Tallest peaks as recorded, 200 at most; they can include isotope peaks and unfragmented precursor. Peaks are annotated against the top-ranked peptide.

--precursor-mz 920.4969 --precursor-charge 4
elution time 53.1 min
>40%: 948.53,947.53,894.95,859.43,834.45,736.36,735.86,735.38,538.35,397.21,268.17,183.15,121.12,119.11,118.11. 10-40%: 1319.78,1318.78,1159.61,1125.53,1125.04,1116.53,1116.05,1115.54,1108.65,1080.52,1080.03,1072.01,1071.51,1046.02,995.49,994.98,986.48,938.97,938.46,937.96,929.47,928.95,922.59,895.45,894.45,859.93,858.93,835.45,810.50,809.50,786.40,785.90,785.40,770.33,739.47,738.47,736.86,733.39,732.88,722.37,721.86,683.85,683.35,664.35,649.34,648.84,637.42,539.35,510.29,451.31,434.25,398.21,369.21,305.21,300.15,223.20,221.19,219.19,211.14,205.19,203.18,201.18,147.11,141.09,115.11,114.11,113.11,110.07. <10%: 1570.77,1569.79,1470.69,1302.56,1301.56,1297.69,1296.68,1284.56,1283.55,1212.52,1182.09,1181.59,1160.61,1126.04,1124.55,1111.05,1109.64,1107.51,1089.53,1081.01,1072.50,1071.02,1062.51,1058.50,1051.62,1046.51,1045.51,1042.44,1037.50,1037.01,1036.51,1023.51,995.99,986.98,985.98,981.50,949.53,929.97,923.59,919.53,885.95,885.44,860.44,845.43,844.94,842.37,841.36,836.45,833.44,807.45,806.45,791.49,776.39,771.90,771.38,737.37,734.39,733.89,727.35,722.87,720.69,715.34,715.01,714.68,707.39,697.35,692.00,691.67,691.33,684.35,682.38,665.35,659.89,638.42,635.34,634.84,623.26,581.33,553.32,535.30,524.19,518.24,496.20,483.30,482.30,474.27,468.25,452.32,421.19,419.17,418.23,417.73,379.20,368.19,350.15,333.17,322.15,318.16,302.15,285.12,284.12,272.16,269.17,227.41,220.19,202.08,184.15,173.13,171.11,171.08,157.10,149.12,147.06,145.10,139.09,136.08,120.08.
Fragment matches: 451.31 (y1), 538.35 (y2), 637.42 (y3), 738.47 (y4), 809.50 (y5), 922.59 (y6), 1051.62 (y7), 1108.65 (y8), 1318.78 (y10), 659.89 (y10^2), 434.25 (b1), 535.30 (b2), 735.38 (b4), 834.45 (b5), 947.53 (b6), 1159.61 (b8), 1296.68 (b9), 648.84 (b9^2), 735.86 (b10^2), 1569.79 (b11), 785.40 (b11^2), 858.93 (b12^2), 894.45 (b13^2), 937.96 (b14^2), 994.98 (b15^2), 1045.51 (b16^2), 1124.55 (b18^2), 791.49 (y5-18), 776.39 (b11-18^2), 885.44 (b13-18^2), 928.95 (b14-18^2), 985.98 (b15-18^2), 1080.03 (b17-18^2), 1115.54 (b18-18^2), 806.45 (a5), 919.53 (a6), 171.11 (int AV), 183.15 (int IP-28), 202.08 (int SN), 211.14 (int IP), 268.17 (int PIG), 272.16 (int SAL), 300.15 (int EAV), 350.15 (int PDH), 369.21 (int SALP), 397.21 (int PIGE), 510.29 (int PIGEI), 524.19 (int PDHC(pam)), 581.33 (int PIGEIA), 623.26 (int PDHC(pam)V), 110.07 (H immonium), 305.21 (tag ion), 113.11 (reporter), 114.11 (reporter), 115.11 (reporter), 118.11 (reporter), 119.11 (reporter), 121.12 (reporter), 184.15 (int IP-28 M+1), 269.17 (int PIG M+1), 398.21 (int PIGE M+1), 452.32 (y1 M+1), 539.35 (y2 M+1), 638.42 (y3 M+1), 649.34 (b9^2 M+1), 736.36 (b10^2 M+1), 739.47 (y4 M+1), 785.90 (b11^2 M+1), 786.40 (b11^2 M+2), 807.45 (a5 M+1), 810.50 (y5 M+1), 835.45 (b5 M+1), 836.45 (b5 M+2), 859.43 (b12^2 M+1), 859.93 (b12^2 M+2), 860.44 (b12^2 M+3), 894.95 (b13^2 M+1), 895.45 (b13^2 M+2), 923.59 (y6 M+1), 938.46 (b14^2 M+1), 938.97 (b14^2 M+2), 948.53 (b6 M+1), 949.53 (b6 M+2), 986.48 (b15-18^2 M+1), 986.98 (b15-18^2 M+2), 1080.52 (b17-18^2 M+1), 1081.01 (b17-18^2 M+2), 1109.64 (y8 M+1), 1116.05 (b18-18^2 M+1), 1160.61 (b8 M+1), 1319.78 (y10 M+1)
Sequence: (itraq8)-ETEAVIPDHC(pam)VFASNTSALPIGEIATVSK(itraq8)
Estimated probability: 90%
Lower-ranked matches: n/a
PTMs: an iTRAQ 8-plex tag on the N-terminus, propionamide on C10 and an iTRAQ 8-plex tag on K29
Chemical formula: C148[13C]14H264N40[15N]2O52S
Theoretical neutral mass: 3677.9436 Da
Backbone bonds with an ion: 24 of 28
Residues the ladder does not order: E3-A4, P7-D8, S17-A18, P20-I21

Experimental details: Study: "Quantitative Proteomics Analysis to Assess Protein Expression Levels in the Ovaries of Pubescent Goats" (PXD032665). The sample under study is from Capra hircus. Sample details: strain: Anhui white goat; material: ovary; itraq mix: prepubertal and pubertal ovaries. Cleaved with trypsin. The measurements were made on Q Exactive HF.